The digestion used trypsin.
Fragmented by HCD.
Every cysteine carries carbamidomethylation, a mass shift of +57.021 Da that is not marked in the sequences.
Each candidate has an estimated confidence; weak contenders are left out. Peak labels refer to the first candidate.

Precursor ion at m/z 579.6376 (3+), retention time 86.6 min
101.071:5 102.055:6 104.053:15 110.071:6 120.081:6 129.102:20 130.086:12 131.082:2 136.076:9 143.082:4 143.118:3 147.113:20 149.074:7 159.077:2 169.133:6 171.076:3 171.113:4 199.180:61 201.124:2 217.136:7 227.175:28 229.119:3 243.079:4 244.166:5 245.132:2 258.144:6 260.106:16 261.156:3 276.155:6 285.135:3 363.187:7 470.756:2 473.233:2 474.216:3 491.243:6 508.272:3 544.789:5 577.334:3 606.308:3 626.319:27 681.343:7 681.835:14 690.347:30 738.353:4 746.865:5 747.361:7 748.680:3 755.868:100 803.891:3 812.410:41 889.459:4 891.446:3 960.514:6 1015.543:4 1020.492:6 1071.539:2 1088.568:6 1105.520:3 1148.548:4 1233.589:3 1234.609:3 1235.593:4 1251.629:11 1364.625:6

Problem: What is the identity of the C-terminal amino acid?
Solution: Lysine (K).

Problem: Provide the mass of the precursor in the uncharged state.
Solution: 1735.891 Da, obtained as 3 × (m/z − 1.00728).

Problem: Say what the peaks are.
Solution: 147.113 -> y1 +K; 276.155 -> y2 +E; 363.187 -> y3 +S; 491.243 -> y4 +Q; 960.514 -> y8; 1088.568 -> y9 +Q; 544.789 -> y9²⁺; 1251.629 -> y10 +Y; 626.319 -> y10²⁺; 690.347 -> y11²⁺ +Q; 755.868 -> y12²⁺ +M; 812.410 -> y13²⁺ +L; 227.175 -> b2 +IL; 129.102 -> y1-H2O; 130.086 -> y1-NH3; 258.144 -> y2-H2O; 473.233 -> y4-H2O; 474.216 -> y4-NH3; 1071.539 -> y9-NH3; 1234.609 -> y10-NH3; 681.343 -> y11-H2O²⁺; 681.835 -> y11-NH3²⁺; 746.865 -> y12-H2O²⁺; 747.361 -> y12-NH3²⁺; 803.891 -> y13-NH3²⁺; 199.180 -> a2; 217.136 -> int(LM-CO); 245.132 -> int(LM); 260.106 -> int(MQ); 101.071 -> immonium Q; 102.055 -> immonium E; 104.053 -> immonium M; 136.076 -> immonium Y

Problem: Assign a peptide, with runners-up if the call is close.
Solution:
#1 ILMQYQARLEQSEK [firm]

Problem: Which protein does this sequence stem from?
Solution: Ras/Rap GTPase-activating protein SynGAP (SYNGAP1, Q96PV0), residues 1233 to 1246.

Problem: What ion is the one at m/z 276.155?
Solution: The peak at m/z 276.155 belongs to y2, i.e. the last 2 residues (EK), charge 1+.

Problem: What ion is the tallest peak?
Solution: m/z 755.868 is due to y12²⁺, that is, the last 12 residues (MQYQARLEQSEK), charge 2+.